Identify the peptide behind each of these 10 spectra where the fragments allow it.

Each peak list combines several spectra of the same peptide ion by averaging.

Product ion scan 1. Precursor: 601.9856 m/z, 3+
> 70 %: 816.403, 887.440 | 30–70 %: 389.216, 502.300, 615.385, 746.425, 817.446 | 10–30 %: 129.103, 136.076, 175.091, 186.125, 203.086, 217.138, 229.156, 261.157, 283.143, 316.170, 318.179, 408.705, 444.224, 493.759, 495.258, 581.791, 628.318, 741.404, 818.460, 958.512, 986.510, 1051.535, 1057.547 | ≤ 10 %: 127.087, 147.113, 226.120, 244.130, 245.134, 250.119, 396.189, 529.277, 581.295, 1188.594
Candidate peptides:
1) NYRPVADAVAMLLAGN(+0.98)K (70%)
2) N(+0.98)YRPVADAVAMLLAGNK (15%)
Fragment annotation, assuming the first: 147.113 [y1], 816.403 [b7], 408.705 [b7(2+)], 887.440 [b8], 444.224 [b8(2+)], 986.510 [b9], 493.759 [b9(2+)], 1057.547 [b10], 529.277 [b10(2+)], 1188.594 [b11], 129.103 [y1-H2O], 244.130 [y2-H2O], 250.119 [a2], 958.512 [a9], 175.091 [internal AM-CO], 203.086 [internal AM], 217.138 [internal ML-CO], 245.134 [internal ML], 316.170 [internal AML], 136.076 [Y immonium]

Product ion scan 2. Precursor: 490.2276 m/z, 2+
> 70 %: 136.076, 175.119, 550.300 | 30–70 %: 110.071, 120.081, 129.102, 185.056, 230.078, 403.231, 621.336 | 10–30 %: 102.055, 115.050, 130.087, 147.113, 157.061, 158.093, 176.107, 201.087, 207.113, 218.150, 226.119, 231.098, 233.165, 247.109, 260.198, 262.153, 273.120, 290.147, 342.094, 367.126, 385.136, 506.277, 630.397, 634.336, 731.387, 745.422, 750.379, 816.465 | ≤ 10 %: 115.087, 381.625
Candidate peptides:
1) NN(+0.98)EAFLDR (80%)
2) N(+0.98)NEAFLDR (20%)
Fragment annotation, assuming the first: 175.119 [y1], 290.147 [y2], 403.231 [y3], 550.300 [y4], 621.336 [y5], 750.379 [y6], 230.078 [b2], 158.093 [y1-NH3], 273.120 [y2-NH3], 342.094 [b3-NH3], 201.087 [internal EA], 102.055 [E immonium], 120.081 [F immonium]

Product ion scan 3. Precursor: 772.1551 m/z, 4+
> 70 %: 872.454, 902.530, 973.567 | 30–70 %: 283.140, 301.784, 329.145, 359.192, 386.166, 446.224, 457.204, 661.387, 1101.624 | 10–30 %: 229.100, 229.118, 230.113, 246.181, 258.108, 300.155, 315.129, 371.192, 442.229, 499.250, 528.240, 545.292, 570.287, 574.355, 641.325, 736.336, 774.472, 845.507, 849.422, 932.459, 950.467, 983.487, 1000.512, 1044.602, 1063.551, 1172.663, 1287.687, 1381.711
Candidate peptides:
1) NLNHEGALTLTQVVDVPGQVQPMVVSPDK (90%)
Calculated mass: 3084.5914 Da
Residues the ladder does not order: N1-A7, T11-V16, P17-V20, P22-V24, P27-K29
Fragment annotation: 359.192 [y3], 446.224 [y4], 545.292 [y5], 872.454 [y8], 1000.512 [y9], 1381.711 [y13], 736.336 [b7], 849.422 [b8], 950.467 [b9], 1063.551 [b10], 983.487 [y9-NH3], 932.459 [b9-H2O], 258.108 [internal EGA], 283.140 [internal PGQ], 371.192 [internal EGAL], 442.229 [internal QVVD]

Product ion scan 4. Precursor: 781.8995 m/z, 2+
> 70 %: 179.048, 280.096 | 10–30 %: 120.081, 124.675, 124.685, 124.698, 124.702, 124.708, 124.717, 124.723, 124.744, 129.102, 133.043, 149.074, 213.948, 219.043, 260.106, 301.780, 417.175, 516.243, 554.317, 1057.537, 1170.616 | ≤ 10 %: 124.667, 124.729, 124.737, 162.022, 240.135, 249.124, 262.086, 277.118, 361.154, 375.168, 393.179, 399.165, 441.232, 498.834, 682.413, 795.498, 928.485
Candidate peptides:
1) MQTQKPTLELLTC(+57.02) (99%)
Calculated mass: 1561.7844 Da
Residues the ladder does not order: M1-Q2, Q4-L8
Fragment annotation: 179.048 [y1], 280.096 [y2], 393.179 [y3], 260.106 [b2], 361.154 [b3], 928.485 [b8], 1057.537 [b9], 1170.616 [b10], 262.086 [y2-H2O], 375.168 [y3-H2O], 441.232 [internal PTLE], 554.317 [internal PTLEL], 133.043 [C(cam) immonium]

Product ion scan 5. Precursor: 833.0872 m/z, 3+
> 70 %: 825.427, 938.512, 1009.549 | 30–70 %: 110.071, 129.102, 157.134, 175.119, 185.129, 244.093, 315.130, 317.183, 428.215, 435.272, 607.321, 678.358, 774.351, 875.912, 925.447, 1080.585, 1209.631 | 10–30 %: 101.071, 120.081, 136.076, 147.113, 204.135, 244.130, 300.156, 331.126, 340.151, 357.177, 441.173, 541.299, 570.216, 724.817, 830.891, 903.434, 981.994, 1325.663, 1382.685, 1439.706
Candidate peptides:
1) NAFLEVRAGTGGDEAALFAGDLFR (90%)
Calculated mass: 2496.2397 Da
Residues the ladder does not order: N1-D13, G20-D21, L22-F23
Fragment annotation: 175.119 [y1], 435.272 [y3], 607.321 [y5], 678.358 [y6], 825.427 [y7], 938.512 [y8], 1009.549 [y9], 1080.585 [y10], 1209.631 [y11], 157.134 [internal AL-CO], 185.129 [internal AL], 244.093 [internal AGD], 331.126 [internal TGGD], 357.177 [internal AGDL], 120.081 [F immonium]

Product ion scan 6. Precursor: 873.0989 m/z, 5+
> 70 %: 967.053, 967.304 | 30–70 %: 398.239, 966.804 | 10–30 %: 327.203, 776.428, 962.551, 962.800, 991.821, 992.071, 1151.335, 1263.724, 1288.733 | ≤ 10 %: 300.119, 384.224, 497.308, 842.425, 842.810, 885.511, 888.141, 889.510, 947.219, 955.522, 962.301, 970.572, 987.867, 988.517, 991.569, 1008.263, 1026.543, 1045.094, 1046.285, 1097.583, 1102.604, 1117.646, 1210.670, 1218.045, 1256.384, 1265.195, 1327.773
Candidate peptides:
1) NVIAVPDSLTSQ(+0.98)LLAALKPLIDQGGLSRISVTSLISASAQGKK (45%)
2) NVIAVPDSLTSQLLAALKPLIDQ(+0.98)GGLSRISVTSLISASAQGKK (40%)
Fragment annotation, assuming the first: 776.428 [y8], 889.510 [y9], 1263.724 [y25(2+)], 842.810 [y25(3+)], 1327.773 [y26(2+)], 885.511 [y26(3+)], 970.572 [y29(3+)], 1008.263 [y30(3+)], 327.203 [b3], 398.239 [b4], 497.308 [b5], 1097.583 [b11], 967.053 [b19(2+)], 300.119 [internal PDS]

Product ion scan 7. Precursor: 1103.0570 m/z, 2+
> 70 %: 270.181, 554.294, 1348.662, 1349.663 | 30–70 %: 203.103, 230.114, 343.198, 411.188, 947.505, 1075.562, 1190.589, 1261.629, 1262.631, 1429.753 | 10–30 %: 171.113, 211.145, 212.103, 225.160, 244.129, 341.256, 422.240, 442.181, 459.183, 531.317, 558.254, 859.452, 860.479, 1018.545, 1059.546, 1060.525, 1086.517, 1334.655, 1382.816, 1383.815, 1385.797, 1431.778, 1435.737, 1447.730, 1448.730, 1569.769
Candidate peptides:
1) NMN(+0.98)KIGVVSADGASTLDALEAK (60%)
2) N(+0.98)MNKIGVVSADGASTLDALEAK (25%)
Fragment annotation, assuming the first: 531.317 [y5], 860.479 [y8], 947.505 [y9], 1018.545 [y10], 1075.562 [y11], 1190.589 [y12], 1261.629 [y13], 1348.662 [y14], 1447.730 [y15], 270.181 [internal IGV], 343.198 [internal GVVS], 1262.631 [y13 13C], 1349.663 [y14 13C], 1448.730 [y15 13C]

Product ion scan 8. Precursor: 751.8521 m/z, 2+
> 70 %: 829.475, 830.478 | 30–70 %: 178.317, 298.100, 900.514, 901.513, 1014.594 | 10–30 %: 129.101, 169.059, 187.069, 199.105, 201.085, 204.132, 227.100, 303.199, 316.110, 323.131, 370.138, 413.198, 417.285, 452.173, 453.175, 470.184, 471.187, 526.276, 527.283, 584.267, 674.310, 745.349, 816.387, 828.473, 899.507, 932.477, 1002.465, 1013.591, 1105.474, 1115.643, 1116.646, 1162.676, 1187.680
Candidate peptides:
1) PEEN(+0.98)TGDVIGDLSR (60%)
Fragment annotation: 227.100 [b2], 471.187 [b4], 453.175 [b4-H2O], 199.105 [a2]

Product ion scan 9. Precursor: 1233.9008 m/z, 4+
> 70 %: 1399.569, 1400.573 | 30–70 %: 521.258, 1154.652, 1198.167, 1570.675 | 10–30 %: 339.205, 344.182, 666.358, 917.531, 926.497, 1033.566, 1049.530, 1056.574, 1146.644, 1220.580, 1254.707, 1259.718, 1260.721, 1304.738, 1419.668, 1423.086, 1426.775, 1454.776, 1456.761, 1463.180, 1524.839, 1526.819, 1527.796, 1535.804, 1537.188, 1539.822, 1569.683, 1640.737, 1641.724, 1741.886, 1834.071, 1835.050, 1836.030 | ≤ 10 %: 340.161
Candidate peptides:
1) NVNPQIVEN(+0.98)YRGGDIALGIGDEVLSPVMFPVLHQLLGQTLITTDGK (80%)
Fragment annotation: 521.258 [y5], 1033.566 [y10], 1146.644 [y11], 1259.718 [y12], 1524.839 [y14], 1834.071 [y17], 917.531 [y17(2+)], 1056.574 [y19(2+)], 1154.652 [y21(2+)], 1198.167 [y22(2+)], 1254.707 [y23(2+)], 1454.776 [y27(2+)], 1539.822 [y29(2+)], 1423.086 [y40(3+)], 1535.804 [y43(3+)], 666.358 [b6], 1741.886 [b16], 339.205 [internal PQI], 340.161 [internal NPQ], 1835.050 [y17 13C], 1836.030 [y17 13C2]

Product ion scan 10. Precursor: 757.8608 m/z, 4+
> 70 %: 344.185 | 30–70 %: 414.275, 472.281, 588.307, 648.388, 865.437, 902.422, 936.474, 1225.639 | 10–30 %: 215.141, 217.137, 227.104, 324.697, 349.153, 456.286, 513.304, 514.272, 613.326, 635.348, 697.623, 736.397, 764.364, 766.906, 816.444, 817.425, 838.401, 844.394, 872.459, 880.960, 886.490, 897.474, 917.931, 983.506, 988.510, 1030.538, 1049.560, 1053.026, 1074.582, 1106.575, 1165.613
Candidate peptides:
1) NAYMAEMLESQEVDLMVTTHRPSTFK (90%)
Calculated mass: 3027.4140 Da
Residues the ladder does not order: N1-Y3, M4-L8, S10-Q11, D14-V17, T18-K26
Fragment annotation: 1074.582 [y9], 766.906 [y13(2+)], 816.444 [y14(2+)], 880.960 [y15(2+)], 988.510 [y17(2+)], 1053.026 [y18(2+)], 349.153 [b3], 936.474 [y16-NH3(2+)]

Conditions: Species: Escherichia coli. Method used for fragmentation: HCD.